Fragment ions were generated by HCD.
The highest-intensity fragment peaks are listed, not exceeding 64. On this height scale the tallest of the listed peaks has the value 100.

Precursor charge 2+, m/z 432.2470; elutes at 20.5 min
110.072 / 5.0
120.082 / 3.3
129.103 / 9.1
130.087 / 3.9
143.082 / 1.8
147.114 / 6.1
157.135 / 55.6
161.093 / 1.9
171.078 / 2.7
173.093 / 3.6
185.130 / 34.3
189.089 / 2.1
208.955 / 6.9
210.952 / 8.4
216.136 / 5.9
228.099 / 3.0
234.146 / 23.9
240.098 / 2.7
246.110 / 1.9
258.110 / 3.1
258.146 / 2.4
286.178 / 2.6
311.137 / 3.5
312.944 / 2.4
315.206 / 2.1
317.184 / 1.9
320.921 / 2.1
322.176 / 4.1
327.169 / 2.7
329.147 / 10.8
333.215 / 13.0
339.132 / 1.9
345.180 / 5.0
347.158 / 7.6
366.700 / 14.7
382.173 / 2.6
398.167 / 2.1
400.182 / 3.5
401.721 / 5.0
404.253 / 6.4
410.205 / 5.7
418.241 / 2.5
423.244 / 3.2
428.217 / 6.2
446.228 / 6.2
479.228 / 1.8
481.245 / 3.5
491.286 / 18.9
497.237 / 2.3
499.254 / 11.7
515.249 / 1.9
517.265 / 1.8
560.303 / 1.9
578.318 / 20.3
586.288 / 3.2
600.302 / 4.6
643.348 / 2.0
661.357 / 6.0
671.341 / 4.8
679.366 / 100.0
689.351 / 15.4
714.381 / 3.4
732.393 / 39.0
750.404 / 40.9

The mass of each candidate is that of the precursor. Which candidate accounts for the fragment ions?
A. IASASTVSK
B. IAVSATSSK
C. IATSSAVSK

Option C: IATSSAVSK.

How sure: 0.99
Labelled peaks:
- 679.366: y7
- 157.135: a2
- 750.404: y8
- 732.393: y8-H2O
- 185.130: b2
- 234.146: y2
- 578.318: y6
- 491.286: y5
- 366.700: y8-H2O 2+
- 333.215: y3
- 129.103: y1-H2O
- 347.158: int(ATSS)
- 404.253: y4
- 147.114: y1
- 661.357: y7-H2O
- 216.136: y2-H2O
- 345.180: int(SSAV)
- 130.087: y1-NH3
- 173.093: int(AT)
- 423.244: p-H2O 2+
- 228.099: int(SSA-H2O)
- 171.078: int(TS-H2O)
- 286.178: b3
- 258.146: int(SAV)
- 189.089: int(TS)
- 315.206: y3-H2O
- 560.303: y6-H2O
- 161.093: int(TS-CO)
- 246.110: int(SSA)